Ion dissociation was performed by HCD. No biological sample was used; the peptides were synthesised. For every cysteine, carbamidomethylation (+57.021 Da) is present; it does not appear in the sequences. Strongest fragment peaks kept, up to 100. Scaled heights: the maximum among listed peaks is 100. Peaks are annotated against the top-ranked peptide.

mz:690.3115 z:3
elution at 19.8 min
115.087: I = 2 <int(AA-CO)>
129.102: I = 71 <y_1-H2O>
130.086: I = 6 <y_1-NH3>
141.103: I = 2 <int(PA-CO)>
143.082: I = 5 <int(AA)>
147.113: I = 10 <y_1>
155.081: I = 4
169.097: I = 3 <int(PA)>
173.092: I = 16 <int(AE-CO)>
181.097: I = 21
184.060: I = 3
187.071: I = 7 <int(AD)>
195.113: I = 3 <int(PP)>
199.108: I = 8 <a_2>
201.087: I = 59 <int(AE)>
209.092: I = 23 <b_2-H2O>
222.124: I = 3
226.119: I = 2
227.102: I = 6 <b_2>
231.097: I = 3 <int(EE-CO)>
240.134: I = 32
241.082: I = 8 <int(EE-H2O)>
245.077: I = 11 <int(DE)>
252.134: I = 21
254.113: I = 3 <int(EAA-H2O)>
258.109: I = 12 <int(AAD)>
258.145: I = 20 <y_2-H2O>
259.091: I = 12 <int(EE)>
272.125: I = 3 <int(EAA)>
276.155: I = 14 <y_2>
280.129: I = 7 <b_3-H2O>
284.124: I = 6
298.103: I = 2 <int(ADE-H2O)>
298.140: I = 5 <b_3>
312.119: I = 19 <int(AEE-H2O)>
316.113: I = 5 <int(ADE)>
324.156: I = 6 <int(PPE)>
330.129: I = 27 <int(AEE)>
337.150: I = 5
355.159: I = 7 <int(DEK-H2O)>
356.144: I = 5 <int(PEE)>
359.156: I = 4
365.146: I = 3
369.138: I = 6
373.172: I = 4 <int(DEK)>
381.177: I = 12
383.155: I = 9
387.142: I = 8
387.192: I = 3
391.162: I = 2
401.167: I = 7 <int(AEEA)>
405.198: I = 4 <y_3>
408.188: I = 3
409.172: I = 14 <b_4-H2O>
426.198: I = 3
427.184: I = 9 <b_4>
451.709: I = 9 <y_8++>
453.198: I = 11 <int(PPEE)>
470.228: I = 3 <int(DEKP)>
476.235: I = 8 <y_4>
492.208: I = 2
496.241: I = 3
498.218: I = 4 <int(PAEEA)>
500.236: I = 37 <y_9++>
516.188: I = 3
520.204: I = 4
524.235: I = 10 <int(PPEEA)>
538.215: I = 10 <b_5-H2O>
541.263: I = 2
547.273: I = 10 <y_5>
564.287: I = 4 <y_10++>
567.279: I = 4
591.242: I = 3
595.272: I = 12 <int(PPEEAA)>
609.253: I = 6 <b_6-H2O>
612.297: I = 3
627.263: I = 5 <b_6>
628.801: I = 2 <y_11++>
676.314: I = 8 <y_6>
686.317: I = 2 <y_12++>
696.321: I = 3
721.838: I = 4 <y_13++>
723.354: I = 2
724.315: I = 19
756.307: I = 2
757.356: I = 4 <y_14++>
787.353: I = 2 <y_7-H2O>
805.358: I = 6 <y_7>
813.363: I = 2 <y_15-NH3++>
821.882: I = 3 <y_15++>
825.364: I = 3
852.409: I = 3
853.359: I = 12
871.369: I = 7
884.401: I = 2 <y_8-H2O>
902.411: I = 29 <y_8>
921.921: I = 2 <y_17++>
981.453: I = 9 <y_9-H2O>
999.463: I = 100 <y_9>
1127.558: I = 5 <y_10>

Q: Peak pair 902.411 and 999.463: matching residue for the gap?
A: A difference of 97.052 is observed; it matches proline (P), residue mass 97.053.

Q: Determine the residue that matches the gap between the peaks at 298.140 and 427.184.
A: The gap is 129.044, which matches glutamate (E), residue mass 129.043.

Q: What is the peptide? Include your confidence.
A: EPAEEAADEKPPEEAAEEK
Est. probability: 99%

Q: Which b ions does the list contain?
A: b2, b3, b4 and b6.

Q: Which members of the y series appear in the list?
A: y1, y2, y3, y4, y5, y6, y7, y8, y9, y10, y11, y12, y13, y14, y15 and y17.

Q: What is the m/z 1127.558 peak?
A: At m/z 1127.558 the ion is y_10, which denotes the last 10 residues (KPPEEAAEEK), charge 1+.